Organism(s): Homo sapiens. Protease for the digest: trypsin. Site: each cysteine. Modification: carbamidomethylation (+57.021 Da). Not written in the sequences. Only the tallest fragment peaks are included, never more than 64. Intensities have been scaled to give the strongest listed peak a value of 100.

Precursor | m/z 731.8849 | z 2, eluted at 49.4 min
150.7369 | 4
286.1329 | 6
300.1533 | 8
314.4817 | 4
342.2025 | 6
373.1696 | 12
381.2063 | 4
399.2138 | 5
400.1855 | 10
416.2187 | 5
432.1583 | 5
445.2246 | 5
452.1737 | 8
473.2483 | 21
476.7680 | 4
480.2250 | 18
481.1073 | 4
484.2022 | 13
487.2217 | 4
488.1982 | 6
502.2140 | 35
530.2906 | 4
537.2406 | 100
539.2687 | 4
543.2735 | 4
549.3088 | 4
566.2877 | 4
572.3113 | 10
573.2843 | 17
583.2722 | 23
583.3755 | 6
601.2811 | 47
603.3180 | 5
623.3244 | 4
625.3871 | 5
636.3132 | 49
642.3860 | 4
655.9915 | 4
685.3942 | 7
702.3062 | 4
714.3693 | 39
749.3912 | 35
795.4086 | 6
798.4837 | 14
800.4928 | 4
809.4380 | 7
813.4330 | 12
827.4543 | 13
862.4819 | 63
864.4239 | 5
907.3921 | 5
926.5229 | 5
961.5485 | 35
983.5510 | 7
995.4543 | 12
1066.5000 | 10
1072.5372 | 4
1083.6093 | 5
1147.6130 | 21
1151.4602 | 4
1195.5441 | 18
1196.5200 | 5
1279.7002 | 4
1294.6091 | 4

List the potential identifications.
SDIGEVILVGGM(+15.99)TR
Confidence in the match: firm

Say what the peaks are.
int. IGE (300.1533), int. EVI (342.2025), b4+ (373.1696), y5-CH4SO+ (473.2483), y4+ (480.2250), b5-H2O+ (484.2022), b5+ (502.2140), y5+ (537.2406), y6-CH4SO+ (572.3113), a6+ (573.2843), b6-H2O+ (583.2722), b6+ (601.2811), y6+ (636.3132), y7-CH4SO+ (685.3942), b7+ (714.3693), y7+ (749.3912), y8-CH4SO+ (798.4837), b8-H2O+ (809.4380), b8+ (827.4543), y8+ (862.4819), b9+ (926.5229), y9+ (961.5485), b10+ (983.5510), y11-CH4SO+ (1083.6093), y11+ (1147.6130)

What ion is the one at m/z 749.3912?
Assignment for m/z 749.3912: y7+, i.e. the last 7 residues (LVGGMTR), charge 1+.

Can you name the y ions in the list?
y4, y5, y6, y7, y8, y9 and y11.

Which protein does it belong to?
Stress-70 protein, mitochondrial (HSPA9, P38646), residues 378 to 391.

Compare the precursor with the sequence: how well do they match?
The theoretical value, m/z 731.8821, yields a relative error of +3.8 ppm.